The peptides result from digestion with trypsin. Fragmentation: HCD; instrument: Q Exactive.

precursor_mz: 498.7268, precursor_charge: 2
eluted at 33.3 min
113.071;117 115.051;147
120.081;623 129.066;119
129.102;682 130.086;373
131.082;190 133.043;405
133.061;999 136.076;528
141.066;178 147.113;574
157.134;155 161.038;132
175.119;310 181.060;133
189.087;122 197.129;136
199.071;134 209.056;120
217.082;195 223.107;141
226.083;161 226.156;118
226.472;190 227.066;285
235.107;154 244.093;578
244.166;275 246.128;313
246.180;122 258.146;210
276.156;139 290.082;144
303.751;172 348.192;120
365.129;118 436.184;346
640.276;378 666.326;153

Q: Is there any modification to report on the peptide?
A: Yes, it has carbamidomethylation on C6.

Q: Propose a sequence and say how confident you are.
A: DQLGFC(cam)EK - confident

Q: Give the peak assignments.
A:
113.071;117[?] 115.051;147[?]
120.081;623[imm. F] 129.066;119[?]
129.102;682[y1-H2O] 130.086;373[y1-NH3]
131.082;190[?] 133.043;405[imm. C(cam)]
133.061;999[?] 136.076;528[?]
141.066;178[?] 147.113;574[y1]
157.134;155[?] 161.038;132[?]
175.119;310[?] 181.060;133[?]
189.087;122[?] 197.129;136[?]
199.071;134[?] 209.056;120[?]
217.082;195[?] 223.107;141[?]
226.083;161[b2-H2O] 226.156;118[?]
226.472;190[?] 227.066;285[b2-NH3]
235.107;154[?] 244.093;578[b2]
244.166;275[?] 246.128;313[?]
246.180;122[?] 258.146;210[y2-H2O]
276.156;139[y2] 290.082;144[?]
303.751;172[?] 348.192;120[?]
365.129;118[GFC(cam) internal] 436.184;346[y3]
640.276;378[y5] 666.326;153[?]